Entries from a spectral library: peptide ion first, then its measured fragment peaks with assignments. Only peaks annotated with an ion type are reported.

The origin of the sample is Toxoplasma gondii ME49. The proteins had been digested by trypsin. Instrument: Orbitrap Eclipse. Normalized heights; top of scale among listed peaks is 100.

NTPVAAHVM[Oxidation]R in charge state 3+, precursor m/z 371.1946
87.055 : 12% <a1>;
110.071 : 45% <immonium H>;
112.087 : 6% <immonium R-NH3>;
175.119 : 30% <y1>;
188.103 : 35% <a2>;
199.073 : 5% <b2-NH3>;
216.099 : 9% <b2>;
247.646 : 27% <y4-CH4SO++>;
258.156 : 14% <y2-CH4SO>;
268.167 : 12% <PVA internal>;
279.645 : 25% <y4++>;
280.142 : 17% <AAH internal>;
283.165 : 9% <y5-CH4SO++>;
299.499 : 8% <y8+++>;
315.164 : 19% <y5++>;
318.683 : 23% <y6-CH4SO++>;
322.155 : 6% <y2>;
350.682 : 20% <y6++>;
357.225 : 36% <y3-CH4SO>;
368.218 : 15% <y7-CH4SO++>;
379.209 : 11% <VAAH internal>;
400.218 : 17% <y7++>;
421.223 : 16% <y3>;
494.285 : 26% <y4-CH4SO>;
558.283 : 9% <y4>;
565.321 : 29% <y5-CH4SO>;
629.321 : 14% <y5>;
636.358 : 100% <y6-CH4SO>;
700.355 : 22% <y6>;
735.426 : 25% <y7-CH4SO>;
799.428 : 6% <y7>
Probability correct: 99%

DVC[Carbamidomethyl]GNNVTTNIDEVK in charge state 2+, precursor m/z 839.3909
129.101 : 6% <y1-H2O>;
130.086 : 6% <y1-NH3>;
133.042 : 35% <immonium C(cam)>;
147.112 : 12% <y1>;
187.107 : 33% <a2>;
198.087 : 4% <TN-H2O internal>;
215.102 : 13% <b2>;
216.097 : 8% <TN internal>;
218.059 : 10% <C[Carbamidomethyl]G internal>;
245.076 : 6% <DE internal>;
246.181 : 14% <y2>;
332.102 : 15% <C[Carbamidomethyl]GN internal>;
344.145 : 3% <DEV internal>;
347.140 : 3% <a3>;
357.213 : 8% <y3-H2O>;
375.134 : 9% <b3>;
375.224 : 11% <y3>;
385.185 : 3% <GNNV internal>;
444.209 : 3% <TNID internal>;
446.145 : 9% <C[Carbamidomethyl]GNN internal>;
490.251 : 26% <y4>;
528.188 : 12% <b5-H2O>;
603.335 : 11% <y5>;
643.214 : 10% <b6-NH3>;
660.242 : 6% <b6>;
717.376 : 19% <y6>;
723.826 : 5% <y13-NH3++>;
742.285 : 5% <b7-NH3>;
759.309 : 6% <b7>;
773.366 : 5% <y14-NH3++>;
818.425 : 31% <y7>;
901.461 : 5% <y8-H2O>;
919.472 : 100% <y8>;
1018.539 : 27% <y9>;
1132.584 : 22% <y10>;
1246.620 : 9% <y11>;
1286.626 : 7% <y12-NH3>;
1303.646 : 28% <y12>;
1446.649 : 3% <y13-NH3>;
1463.672 : 7% <y13>
Probability correct: 99%

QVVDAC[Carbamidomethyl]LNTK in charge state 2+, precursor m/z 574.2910
84.044 : 7% <immonium Q-NH3>;
84.080 : 11% <immonium K-NH3>;
86.096 : 18% <immonium L/I>;
101.071 : 5% <a1>;
129.102 : 24% <y1-H2O>;
130.086 : 9% <y1-NH3>;
133.043 : 7% <immonium C(cam)>;
147.112 : 15% <y1>;
187.108 : 10% <VD-CO internal>;
200.139 : 69% <a2>;
210.123 : 32% <b2-H2O>;
211.108 : 8% <b2-NH3>;
215.103 : 27% <VD internal>;
216.098 : 6% <NT internal>;
228.134 : 28% <b2>;
230.151 : 7% <y2-H2O>;
248.161 : 17% <y2>;
310.177 : 15% <b3-NH3>;
327.204 : 6% <b3>;
345.177 : 14% <y3-NH3>;
347.102 : 13% <DAC[Carbamidomethyl] internal>;
362.203 : 29% <y3>;
424.221 : 13% <b4-H2O>;
425.206 : 16% <b4-NH3>;
460.187 : 6% <DAC[Carbamidomethyl]L internal>;
475.287 : 23% <y4>;
495.255 : 8% <b5-H2O>;
565.288 : 54% <p-H2O++>;
618.297 : 5% <y5-NH3>;
635.320 : 26% <y5>;
655.287 : 13% <b6-H2O>;
706.356 : 57% <y6>;
768.369 : 6% <b7-H2O>;
803.374 : 11% <y7-H2O>;
804.356 : 6% <y7-NH3>;
821.384 : 97% <y7>;
882.413 : 9% <b8-H2O>;
902.446 : 7% <y8-H2O>;
903.422 : 11% <y8-NH3>;
920.452 : 100% <y8>;
1019.517 : 6% <y9>
Probability correct: 99%

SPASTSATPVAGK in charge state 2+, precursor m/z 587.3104
84.080 : 23% <immonium K-NH3>;
129.101 : 55% <y1-H2O>;
130.085 : 33% <y1-NH3>;
147.112 : 69% <y1>;
157.096 : 78% <a2>;
185.091 : 100% <b2>;
204.133 : 35% <y2>;
238.118 : 27% <b3-H2O>;
256.129 : 85% <b3>;
275.171 : 44% <y3>;
325.150 : 19% <b4-H2O>;
343.160 : 27% <b4>;
426.198 : 14% <b5-H2O>;
471.292 : 87% <y5>;
572.342 : 23% <y6>;
578.800 : 31% <p-NH3++>;
643.375 : 20% <y7>;
730.407 : 55% <y8>;
831.456 : 35% <y9>;
901.458 : 30% <y10-NH3>;
918.489 : 44% <y10>;
989.523 : 14% <y11>
Probability correct: 99%

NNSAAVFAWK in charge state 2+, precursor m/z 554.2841
84.080 : 38% <immonium K-NH3>;
87.055 : 30% <a1>;
120.081 : 26% <immonium F>;
129.102 : 50% <y1-H2O>;
130.086 : 26% <y1-NH3>;
147.113 : 76% <y1>;
159.092 : 33% <immonium W>;
212.067 : 61% <b2-NH3>;
229.093 : 73% <b2>;
299.098 : 20% <b3-NH3>;
318.182 : 20% <AVF internal>;
333.193 : 73% <y2>;
389.218 : 21% <AAVF internal>;
404.229 : 42% <y3>;
551.297 : 85% <y4>;
650.369 : 44% <y5>;
721.404 : 100% <y6>;
792.440 : 77% <y7>
Probability correct: 99%